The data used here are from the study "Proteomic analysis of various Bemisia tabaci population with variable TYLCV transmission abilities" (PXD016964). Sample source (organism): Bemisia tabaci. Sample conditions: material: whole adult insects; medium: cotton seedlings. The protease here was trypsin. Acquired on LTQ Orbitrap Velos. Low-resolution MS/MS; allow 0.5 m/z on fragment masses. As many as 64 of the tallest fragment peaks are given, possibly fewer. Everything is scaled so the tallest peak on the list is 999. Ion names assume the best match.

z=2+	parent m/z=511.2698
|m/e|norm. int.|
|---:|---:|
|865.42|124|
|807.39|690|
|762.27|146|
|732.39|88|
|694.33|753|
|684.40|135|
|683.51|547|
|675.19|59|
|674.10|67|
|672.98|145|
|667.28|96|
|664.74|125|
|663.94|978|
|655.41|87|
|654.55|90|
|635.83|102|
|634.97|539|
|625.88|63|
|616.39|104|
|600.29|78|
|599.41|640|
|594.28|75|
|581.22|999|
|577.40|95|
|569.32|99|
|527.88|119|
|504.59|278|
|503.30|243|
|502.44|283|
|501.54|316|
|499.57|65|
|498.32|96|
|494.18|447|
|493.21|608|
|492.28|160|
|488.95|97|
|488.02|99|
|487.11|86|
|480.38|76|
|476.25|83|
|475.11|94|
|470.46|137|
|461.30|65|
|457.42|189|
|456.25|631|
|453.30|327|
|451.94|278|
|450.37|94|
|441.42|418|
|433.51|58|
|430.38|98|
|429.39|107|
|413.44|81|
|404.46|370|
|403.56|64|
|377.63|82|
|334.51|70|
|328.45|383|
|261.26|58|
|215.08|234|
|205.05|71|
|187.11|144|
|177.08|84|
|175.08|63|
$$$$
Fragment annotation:
y1	175.08
y3	453.30
y4	581.22
y5	694.33
y6	807.39
y6^2	404.46
b2	215.08
b5	569.32
b6	732.39
a2	187.11
Candidates:
1) DVLIQYDR - secure
PTMs: none; Monoisotopic mass: 1020.5240 Da; Matched intensity: 27%; Bond coverage: 6 of 7; Protein match: Small ribosomal subunit protein uS9 (BEMITA_LOCUS5469, A0A9P0A8W6); Position in protein: 192-199; Stretches of unproven order: D1-V2